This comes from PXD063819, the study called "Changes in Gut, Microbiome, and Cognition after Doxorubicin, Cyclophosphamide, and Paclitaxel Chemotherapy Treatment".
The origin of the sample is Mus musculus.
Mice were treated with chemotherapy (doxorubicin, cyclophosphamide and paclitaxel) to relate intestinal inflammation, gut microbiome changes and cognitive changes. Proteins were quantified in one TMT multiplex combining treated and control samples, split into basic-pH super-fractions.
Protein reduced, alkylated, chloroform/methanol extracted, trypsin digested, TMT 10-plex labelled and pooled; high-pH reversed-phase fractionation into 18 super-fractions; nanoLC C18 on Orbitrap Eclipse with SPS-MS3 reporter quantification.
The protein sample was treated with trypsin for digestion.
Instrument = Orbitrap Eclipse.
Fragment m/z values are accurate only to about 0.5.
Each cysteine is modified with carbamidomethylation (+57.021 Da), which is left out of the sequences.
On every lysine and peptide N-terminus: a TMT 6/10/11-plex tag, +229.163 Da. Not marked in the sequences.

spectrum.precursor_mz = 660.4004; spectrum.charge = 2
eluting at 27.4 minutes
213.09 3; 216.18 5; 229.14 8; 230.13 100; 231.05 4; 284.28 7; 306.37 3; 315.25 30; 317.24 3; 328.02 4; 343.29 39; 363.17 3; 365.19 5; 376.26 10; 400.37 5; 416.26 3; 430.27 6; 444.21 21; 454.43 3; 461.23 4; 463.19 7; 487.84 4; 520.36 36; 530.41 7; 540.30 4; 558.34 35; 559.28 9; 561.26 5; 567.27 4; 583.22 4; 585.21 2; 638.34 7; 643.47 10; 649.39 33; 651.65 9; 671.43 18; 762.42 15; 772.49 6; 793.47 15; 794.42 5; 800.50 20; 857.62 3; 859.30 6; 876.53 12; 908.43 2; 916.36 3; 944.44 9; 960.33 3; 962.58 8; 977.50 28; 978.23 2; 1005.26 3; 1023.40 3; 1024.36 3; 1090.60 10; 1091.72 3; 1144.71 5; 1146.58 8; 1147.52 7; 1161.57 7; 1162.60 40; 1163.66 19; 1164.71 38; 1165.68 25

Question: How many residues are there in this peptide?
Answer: It has 8 residues.

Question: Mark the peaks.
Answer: 343.29 -> b1 | 520.36 -> y3 | 558.34 -> b3 | 649.39 -> y4 | 315.25 -> a1 | 977.50 -> y7 | 444.21 -> b2 | 800.50 -> b5 | 671.43 -> b4 | 762.42 -> y5 | 876.53 -> y6 | 376.26 -> y1 | 643.47 -> a4 | 651.65 -> precursor-H2O++ | 559.28 -> b3 isotope | 944.44 -> b7 | 530.41 -> a3 | 463.19 -> y2 | 772.49 -> a5 | 540.30 -> b3-H2O | 416.26 -> a2 | 857.62 -> b6

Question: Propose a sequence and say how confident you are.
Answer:
* LTNIEGSK, confident